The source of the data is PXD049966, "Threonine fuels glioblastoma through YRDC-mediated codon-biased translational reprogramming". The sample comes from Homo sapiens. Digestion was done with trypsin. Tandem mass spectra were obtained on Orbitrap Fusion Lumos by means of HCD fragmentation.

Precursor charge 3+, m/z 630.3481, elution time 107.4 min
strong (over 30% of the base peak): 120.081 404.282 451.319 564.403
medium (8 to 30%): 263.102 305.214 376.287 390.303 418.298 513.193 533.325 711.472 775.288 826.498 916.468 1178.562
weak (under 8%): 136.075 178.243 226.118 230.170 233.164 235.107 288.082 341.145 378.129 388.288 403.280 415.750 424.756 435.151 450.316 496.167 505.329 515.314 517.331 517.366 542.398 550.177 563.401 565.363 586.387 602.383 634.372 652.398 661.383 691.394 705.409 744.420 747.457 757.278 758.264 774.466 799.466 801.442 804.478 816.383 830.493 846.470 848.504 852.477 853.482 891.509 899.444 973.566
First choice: (+304.21)-VPQDGDFDFLK(+304.21), confident
Modified residues: a TMTpro tag on the N-terminus and a TMTpro tag on K11 | Molecular formula: C75[13C]14H135N15[15N]4O25 | Calculated monoisotopic mass: 1888.0228 Da | Mass error: -0.2 ppm | Explained intensity: 69% | Order not shown by the fragments: P2-D4
Annotation:
451.319 y1 +K(+304.21)
564.403 y2 +L
711.472 y3 +F
826.498 y4 +D
973.566 y5 +F
404.282 b1 +(+304.21)-V
744.420 b4 +PQD
801.442 b5 +G
916.468 b6 +D
1178.562 b8 +FD
899.444 b6-NH3
376.287 a1
226.118 internal PQ
235.107 internal DF-CO
263.102 internal DF
288.082 internal DGD
341.145 internal PQD
378.129 internal DFD
435.151 internal DGDF
513.193 internal PQDGD
120.081 imm F
305.214 whole tag